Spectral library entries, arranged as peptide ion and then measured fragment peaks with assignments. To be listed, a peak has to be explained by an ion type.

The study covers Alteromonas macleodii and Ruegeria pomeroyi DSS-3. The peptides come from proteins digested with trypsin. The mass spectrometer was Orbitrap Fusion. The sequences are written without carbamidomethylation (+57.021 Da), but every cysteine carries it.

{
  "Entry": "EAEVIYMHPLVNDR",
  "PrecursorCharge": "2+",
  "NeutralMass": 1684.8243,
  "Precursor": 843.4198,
  "Mz": [173.092, 175.119, 183.076, 201.087, 201.123, 211.143, 229.118, 300.155, 312.118, 330.128, 411.187, 429.196, 542.282, 629.322, 713.392, 834.418, 850.449, 981.490, 1144.559, 1257.632],
  "RelativeIntensity": [7, 49, 18, 27, 9, 6, 14, 9, 26, 63, 24, 24, 7, 7, 100, 8, 65, 35, 72, 30],
  "assignment": ["a2", "y1", "b2-H2O", "b2", "int(EV-CO)", "int(PL)", "int(EV)", "int(AEV)", "b3-H2O", "b3", "b4-H2O", "b4", "b5", "y10^2", "y6", "precursor-H2O^2", "y7", "y8", "y9", "y10"]
}
Probability correct: 99%